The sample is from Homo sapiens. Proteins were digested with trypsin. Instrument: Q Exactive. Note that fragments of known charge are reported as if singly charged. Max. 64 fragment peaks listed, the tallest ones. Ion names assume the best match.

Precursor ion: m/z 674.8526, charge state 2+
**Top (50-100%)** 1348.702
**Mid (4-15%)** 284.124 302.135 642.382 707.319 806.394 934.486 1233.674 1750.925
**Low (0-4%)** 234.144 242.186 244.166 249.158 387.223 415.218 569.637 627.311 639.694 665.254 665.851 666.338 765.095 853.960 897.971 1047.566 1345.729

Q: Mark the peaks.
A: 234.144 [y(2)], 707.319 [y(6)], 806.394 [y(7)], 934.486 [y(8)], 1047.566 [y(9)], 1233.674 [y(11)], 302.135 [b(3)], 415.218 [b(4)], 642.382 [b(6)], 284.124 [b(3)-18], 387.223 [a(4)], 665.851 [precursor-18^2], 666.338 [precursor-17^2], 1348.702 [precursor]

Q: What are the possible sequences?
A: N(deam)SVIKVPMMNSK - 0.98

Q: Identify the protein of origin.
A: Plasma protease C1 inhibitor (SERPING1, P05155), residues 317 to 328.

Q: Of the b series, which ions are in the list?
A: b3, b4 and b6.

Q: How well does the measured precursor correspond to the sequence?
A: The m/z should be 674.8518 in theory, so the error is +1.2 ppm.

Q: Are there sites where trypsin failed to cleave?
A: 1 left uncut: after K5.